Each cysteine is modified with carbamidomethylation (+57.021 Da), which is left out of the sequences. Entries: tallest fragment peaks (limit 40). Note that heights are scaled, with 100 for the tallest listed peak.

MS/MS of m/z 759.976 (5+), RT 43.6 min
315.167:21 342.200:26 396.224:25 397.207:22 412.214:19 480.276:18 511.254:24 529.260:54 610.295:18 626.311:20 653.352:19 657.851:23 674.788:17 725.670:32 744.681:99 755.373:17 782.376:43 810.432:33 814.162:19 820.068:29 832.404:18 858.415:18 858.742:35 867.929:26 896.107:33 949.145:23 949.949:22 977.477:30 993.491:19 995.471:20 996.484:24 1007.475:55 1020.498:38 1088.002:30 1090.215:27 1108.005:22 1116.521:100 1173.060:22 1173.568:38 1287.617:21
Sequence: DVSINPLAGSGVLDLIGYNYAHQTFEHHLENFPK
P(correct): 90%
Elemental formula: C173H255N45O52; Theoretical neutral mass: 3794.8693 Da; Bonds covered: 11 of 33; Measured neutral mass: 3794.844 Da
Assigned peaks:
832.404 → y13++
867.929 → y14++
1088.002 → y17++
725.670 → y17+++
1116.521 → y18++
744.681 → y18+++
1173.060 → y19++
782.376 → y19+++
820.068 → y20+++
858.415 → y21+++
896.107 → y22+++
529.260 → b5+
626.311 → b6+
810.432 → b8+
755.373 → y12-NH3++
1108.005 → y18-NH3++
397.207 → b4-H2O+
511.254 → b5-H2O+
993.491 → b11-H2O+
315.167 → int. SIN
342.200 → int. LDL
396.224 → int. NPLA
858.742 → y21+++ 13C
1173.568 → y19++ 13C

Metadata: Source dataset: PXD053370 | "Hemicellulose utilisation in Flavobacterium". The sample material stems from Flavobacterium sp. F52. Whole-cell proteomics of Flavobacterium strains grown on xyloglucan versus glucose as sole carbon source to identify the machinery for xyloglucan utilisation. Triplicate cultures were compared by label-free quantification, revealing an induced polysaccharide utilisation locus (XyGUL). Conditions of this sample: strain: DSM2064 (UW101); material: whole cells; medium: minimal A medium with xyloglucan. The protein sample was treated with trypsin for digestion. MS used: Orbitrap Fusion.